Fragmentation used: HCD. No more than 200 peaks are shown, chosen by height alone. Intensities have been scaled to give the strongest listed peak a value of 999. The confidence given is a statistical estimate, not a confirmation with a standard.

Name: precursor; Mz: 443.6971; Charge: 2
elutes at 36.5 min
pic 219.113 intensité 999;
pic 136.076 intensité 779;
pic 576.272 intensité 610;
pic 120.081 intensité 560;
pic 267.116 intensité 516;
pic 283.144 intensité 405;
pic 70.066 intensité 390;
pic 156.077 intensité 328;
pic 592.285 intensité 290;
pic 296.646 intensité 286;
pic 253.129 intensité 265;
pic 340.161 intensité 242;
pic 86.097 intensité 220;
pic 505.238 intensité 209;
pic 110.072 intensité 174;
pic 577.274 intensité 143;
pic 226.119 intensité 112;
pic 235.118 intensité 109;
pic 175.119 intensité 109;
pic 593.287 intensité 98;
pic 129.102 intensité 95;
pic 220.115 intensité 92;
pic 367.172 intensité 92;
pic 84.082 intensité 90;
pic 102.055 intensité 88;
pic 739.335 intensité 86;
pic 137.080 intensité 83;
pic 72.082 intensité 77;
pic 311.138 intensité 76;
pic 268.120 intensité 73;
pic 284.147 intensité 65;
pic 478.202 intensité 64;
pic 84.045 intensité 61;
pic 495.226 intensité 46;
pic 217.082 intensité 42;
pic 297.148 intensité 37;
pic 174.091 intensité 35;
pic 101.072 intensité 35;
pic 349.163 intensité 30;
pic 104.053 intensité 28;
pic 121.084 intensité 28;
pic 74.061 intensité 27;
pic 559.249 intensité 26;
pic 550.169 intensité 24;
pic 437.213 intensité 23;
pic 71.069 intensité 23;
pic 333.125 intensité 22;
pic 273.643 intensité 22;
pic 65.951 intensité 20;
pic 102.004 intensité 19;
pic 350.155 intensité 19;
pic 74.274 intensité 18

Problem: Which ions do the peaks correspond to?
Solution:
156.077  y1
253.129  y2
367.172  y3
495.226  y4
592.285  y5
296.646  y5++
235.118  y2-H2O
349.163  y3-H2O
478.202  y4-NH3
267.116  a2
226.119  int PQ
340.161  int PQN
437.213  int PQNP
70.066  immonium P
84.045  immonium Q-NH3
101.072  immonium Q
104.053  immonium M
110.072  immonium H
136.076  immonium Y
71.069  immonium P M+1
137.080  immonium Y M+1
268.120  a2 M+1
297.148  y5++ M+1
593.287  y5 M+1

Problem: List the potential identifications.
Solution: YMPQNPH
Confidence in the match: 0.99
Other candidates: nothing close